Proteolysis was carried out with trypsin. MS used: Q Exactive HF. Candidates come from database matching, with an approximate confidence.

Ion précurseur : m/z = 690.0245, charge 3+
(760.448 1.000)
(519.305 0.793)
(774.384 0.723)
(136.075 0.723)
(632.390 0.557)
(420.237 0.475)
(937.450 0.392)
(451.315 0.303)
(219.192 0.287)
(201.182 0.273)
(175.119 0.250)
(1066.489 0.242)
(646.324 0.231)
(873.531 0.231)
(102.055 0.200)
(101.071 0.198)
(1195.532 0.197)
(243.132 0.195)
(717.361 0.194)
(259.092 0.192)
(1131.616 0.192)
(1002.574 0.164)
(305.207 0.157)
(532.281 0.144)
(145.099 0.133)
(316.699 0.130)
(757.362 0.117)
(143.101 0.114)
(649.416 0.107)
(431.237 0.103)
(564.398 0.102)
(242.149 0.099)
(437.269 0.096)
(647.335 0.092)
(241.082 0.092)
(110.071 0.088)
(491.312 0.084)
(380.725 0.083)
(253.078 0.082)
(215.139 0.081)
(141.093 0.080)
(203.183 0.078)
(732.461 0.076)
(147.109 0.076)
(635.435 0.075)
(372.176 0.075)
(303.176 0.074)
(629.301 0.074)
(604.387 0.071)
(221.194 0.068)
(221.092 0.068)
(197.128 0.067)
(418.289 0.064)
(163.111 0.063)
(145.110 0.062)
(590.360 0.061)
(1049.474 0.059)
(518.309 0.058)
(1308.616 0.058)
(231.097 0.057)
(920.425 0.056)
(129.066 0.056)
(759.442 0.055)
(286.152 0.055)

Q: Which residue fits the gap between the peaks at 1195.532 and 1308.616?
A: The gap is 113.084, which matches leucine or isoleucine (L/I), residue mass 113.084.

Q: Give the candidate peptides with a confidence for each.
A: (itraq8)-DVLQIEEYGANTQQR - 99%

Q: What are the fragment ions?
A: 175.119 is y1 | 303.176 is y2 | 431.237 is y3 | 532.281 is y4 | 646.324 is y5 | 717.361 is y6 | 774.384 is y7 | 937.450 is y8 | 1066.489 is y9 | 1195.532 is y10 | 1308.616 is y11 | 420.237 is b1 | 519.305 is b2 | 632.390 is b3 | 760.448 is b4 | 873.531 is b5 | 1002.574 is b6 | 1131.616 is b7 | 286.152 is y2-NH3 | 629.301 is y5-NH3 | 757.362 is y7-NH3 | 920.425 is y8-NH3 | 1049.474 is y9-NH3 | 491.312 is a2 | 604.387 is a3 | 129.066 is int GA | 215.139 is int IE-CO | 221.092 is int YG | 231.097 is int EE-CO | 241.082 is int EE-H2O | 242.149 is int LQ | 243.132 is int IE | 259.092 is int EE | 372.176 is int IEE | 101.071 is Q immonium | 102.055 is E immonium | 136.075 is Y immonium